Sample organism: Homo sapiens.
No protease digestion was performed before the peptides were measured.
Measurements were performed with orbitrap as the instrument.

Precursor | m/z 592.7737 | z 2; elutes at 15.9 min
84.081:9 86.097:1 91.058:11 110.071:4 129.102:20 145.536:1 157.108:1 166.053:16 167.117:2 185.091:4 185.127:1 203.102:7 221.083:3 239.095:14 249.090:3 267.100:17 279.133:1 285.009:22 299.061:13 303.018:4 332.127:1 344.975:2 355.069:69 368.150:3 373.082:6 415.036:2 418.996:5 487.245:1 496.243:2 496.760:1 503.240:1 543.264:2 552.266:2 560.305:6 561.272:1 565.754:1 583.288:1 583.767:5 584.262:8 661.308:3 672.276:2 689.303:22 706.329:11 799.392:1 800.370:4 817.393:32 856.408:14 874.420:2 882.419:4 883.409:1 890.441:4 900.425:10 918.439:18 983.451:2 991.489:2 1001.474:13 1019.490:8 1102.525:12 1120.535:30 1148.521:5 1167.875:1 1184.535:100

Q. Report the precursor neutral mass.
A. (m/z − 1.00728) × 2 = 1183.533 Da.

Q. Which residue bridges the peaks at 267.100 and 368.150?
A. The gap amounts to 101.050; the matching residue is threonine (T) at residue mass 101.048.

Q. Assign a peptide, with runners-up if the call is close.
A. RMNTGEKTTM[Oxidation]
Confidence: very high
Competing matches: none

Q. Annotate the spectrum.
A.
1184.535,parent
817.393,b7
689.303,b6
918.439,b8
267.100,y2
166.053,y1
1001.474,b9-18
900.425,b8-18
84.081,K-17 immonium
1019.490,b9
584.262,parent-17^2
203.102,y2-64
583.767,parent-18^2
800.370,b7-17
661.308,a6
368.150,y3
249.090,y2-18
496.243,y4
672.276,b6-17
799.392,b7-18
503.240,b4

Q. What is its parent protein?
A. Syntaxin-binding protein 1 (STXBP1, P61764), residues 315 to 324.